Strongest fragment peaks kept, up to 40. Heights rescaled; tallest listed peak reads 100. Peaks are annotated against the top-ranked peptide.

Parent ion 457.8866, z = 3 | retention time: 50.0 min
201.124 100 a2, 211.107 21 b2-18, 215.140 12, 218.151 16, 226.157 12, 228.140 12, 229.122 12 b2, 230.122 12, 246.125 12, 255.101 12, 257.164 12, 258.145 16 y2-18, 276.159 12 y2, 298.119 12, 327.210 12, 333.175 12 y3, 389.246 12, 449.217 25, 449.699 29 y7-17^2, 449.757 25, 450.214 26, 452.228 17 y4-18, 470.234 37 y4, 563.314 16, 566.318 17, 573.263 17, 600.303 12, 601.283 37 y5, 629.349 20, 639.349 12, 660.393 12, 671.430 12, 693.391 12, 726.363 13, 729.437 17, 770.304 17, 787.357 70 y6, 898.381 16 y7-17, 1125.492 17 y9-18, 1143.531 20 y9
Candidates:
* DLEVQWMHGEK	0.90
Modified residues: none | Monoisotopic mass: 1370.6289 Da | Error: +6.6 ppm | Share of listed intensity explained: 51% | Backbone bonds with an ion: 6 of 10 | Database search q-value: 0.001 | Protein match: NHL repeat-containing protein 3 (GSONMT00076323001, A0A060WQL6) | Location: 201-211 | Protein's organism: Oncorhynchus mykiss | Precursor neutral mass: 1370.638 Da | Order taken from the database: D1-L2, E3-Q5, E10-K11

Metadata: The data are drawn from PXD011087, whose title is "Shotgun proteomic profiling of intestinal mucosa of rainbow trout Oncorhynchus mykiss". The sample derives from Oncorhynchus mykiss. Rainbow trout were bath-exposed to Yersinia ruckeri biotype 1 (CSF007-82) or biotype 2 (A7959-11), or mock-exposed to sterile broth, and the posterior intestinal mucosa was sampled to profile proteome changes. Pools of three fish form three biological replicates per group; these runs are the information-dependent acquisition runs at 3 days post exposure. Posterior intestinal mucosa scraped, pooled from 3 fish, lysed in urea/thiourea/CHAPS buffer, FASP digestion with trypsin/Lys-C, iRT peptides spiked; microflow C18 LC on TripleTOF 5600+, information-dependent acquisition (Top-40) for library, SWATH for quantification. The peptides come from proteins digested with trypsin. Data were collected on TripleTOF 5600.